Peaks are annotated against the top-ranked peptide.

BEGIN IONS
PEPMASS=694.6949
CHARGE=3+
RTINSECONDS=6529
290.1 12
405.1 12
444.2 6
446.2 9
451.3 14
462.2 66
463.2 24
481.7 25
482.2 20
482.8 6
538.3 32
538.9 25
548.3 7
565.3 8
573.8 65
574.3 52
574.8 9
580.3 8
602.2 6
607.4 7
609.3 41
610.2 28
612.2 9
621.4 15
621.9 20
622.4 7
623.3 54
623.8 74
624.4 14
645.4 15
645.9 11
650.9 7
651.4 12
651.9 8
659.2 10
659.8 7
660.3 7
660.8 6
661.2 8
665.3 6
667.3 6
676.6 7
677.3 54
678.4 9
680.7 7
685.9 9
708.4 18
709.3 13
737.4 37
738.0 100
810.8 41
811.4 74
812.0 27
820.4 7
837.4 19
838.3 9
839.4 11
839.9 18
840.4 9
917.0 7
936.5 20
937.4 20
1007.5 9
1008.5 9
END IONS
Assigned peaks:
y2: 290.1
y3: 405.1
y4: 462.2
y5: 609.3
y6: 708.4
y7: 837.4
y8: 936.5
y9: 1007.5
b8 2+: 538.3
b9 2+: 573.8
b10 2+: 623.8
b12 2+: 737.4
b13 2+: 811.4
b14 2+: 839.9
y4-H2O: 444.2
y4 isotope: 463.2
y7 isotope: 838.3
Best candidate: [+304.2071]-DADTLAALAVEVFGDDR (secure, 99%)
Modifications: a TMTpro tag on the N-terminus
Chemical formula: C84[13C]7H145N21[15N]2O32
Monoisotopic mass: 2081.0602 Da
Precursor mass error: +1.3 ppm
Backbone bonds with an ion: 8 of 16
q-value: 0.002
Taxon: Streptomyces formicae
Cleavage: one end was not made by the enzyme

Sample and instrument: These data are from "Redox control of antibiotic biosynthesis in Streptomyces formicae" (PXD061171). Material from Streptomyces formicae was analysed. Protease: trypsin. For these measurements the instrument was Orbitrap Eclipse and fragmentation was done by CID. Fragment tolerance: 0.5 m/z.